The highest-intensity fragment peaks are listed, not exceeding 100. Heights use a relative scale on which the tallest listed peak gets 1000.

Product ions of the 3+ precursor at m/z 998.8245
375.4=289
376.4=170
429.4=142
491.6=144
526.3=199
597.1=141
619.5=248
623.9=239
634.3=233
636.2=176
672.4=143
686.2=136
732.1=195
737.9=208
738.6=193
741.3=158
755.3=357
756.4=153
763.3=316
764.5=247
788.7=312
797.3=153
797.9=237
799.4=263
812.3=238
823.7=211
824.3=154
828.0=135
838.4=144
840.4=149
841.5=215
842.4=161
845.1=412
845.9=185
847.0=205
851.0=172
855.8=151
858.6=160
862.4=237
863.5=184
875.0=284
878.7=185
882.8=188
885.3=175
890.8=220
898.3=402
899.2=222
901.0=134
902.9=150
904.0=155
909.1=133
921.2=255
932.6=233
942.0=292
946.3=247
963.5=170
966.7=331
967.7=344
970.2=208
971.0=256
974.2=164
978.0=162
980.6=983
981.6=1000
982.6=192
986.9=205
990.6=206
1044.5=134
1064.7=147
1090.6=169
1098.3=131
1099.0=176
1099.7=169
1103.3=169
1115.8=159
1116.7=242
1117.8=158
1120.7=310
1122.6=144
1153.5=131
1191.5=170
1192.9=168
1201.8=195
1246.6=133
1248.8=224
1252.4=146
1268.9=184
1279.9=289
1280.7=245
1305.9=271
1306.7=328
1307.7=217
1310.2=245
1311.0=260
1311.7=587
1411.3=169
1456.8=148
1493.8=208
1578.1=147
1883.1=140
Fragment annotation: 375.4 [y3 +EAR] | 634.3 [y5 +QM] | 763.3 [y6 +E] | 862.4 [y7 +V] | 1191.5 [y10 +EAE] | 1248.8 [y11 +G] | 858.6 [y16++] | 1120.7 [y22++] | 755.3 [b5] | 980.6 [b8 +GPA] | 1279.9 [b11 +PSD] | 788.7 [b14++ +PEA] | 902.9 [b17++ +LGG] | 1116.7 [b21++] | 1311.0 [b24++ +EQM] | 1044.5 [y9-H2O] | 756.4 [b5 isotope]
Best match: [+229.1629]-LPDSLGPAPSDPEALGGEAEVEQMEAR (probable)
PTMs: a TMT 6/10/11-plex tag on the N-terminus
Theoretical neutral mass: 2993.4491 Da
Matched intensity: 22%
Backbone bonds with an ion: 10 of 26
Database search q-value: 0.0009
Taxon: Paratrimastix pyriformis
Order taken from the database: L1-L5, G6-A8, P9-D11, P12-A14, L15-G16, E18-E20, Q23-M24, E25-R27

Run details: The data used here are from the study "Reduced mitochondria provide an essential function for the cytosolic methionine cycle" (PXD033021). Origin (species): Paratrimastix pyriformis. Sample conditions: material: cells; tmt channels: differential centrifugation subcellular fractions (LOPIT). Protein digestion was performed with trypsin. MS instrument: Orbitrap Fusion | fragmentation: CID. Fragments were measured at unit resolution, so match them within 0.5 m/z.